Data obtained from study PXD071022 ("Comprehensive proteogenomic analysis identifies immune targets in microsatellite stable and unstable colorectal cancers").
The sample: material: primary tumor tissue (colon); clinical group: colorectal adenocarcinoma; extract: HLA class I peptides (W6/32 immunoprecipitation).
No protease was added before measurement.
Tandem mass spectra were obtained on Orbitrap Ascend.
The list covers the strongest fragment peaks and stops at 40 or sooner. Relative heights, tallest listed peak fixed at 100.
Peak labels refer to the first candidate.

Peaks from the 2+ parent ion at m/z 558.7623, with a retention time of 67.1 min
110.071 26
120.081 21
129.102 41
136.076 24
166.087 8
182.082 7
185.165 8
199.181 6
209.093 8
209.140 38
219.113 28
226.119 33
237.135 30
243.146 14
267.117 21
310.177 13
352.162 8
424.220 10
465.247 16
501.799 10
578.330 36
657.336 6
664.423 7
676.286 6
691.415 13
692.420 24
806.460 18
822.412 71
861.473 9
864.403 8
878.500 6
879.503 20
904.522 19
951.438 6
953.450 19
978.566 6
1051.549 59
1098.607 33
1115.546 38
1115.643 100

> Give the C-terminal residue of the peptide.
Phenylalanine (F)

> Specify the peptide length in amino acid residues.
9 residues.

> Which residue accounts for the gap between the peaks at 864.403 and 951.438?
The two peaks differ by 87.035; this matches serine (S), residue mass 87.032.

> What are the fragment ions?
166.09 = y1 | 822.41 = y7 | 953.45 = y8 | 864.40 = b7 | 951.44 = b8 | 267.12 = a2 | 120.08 = imm(F) | 136.08 = imm(Y)

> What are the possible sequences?
YMGIRNESF [99%]
Likely also present: HVDLLINKY, 2+, precursor 557.82. Ions: 182.08 = y1 | 237.14 = b2 | 310.18 = y2 | 352.16 = b3 | 424.22 = y3 | 465.25 = b4 | 578.33 = b5 | 691.42 = b6 | 878.50 = y7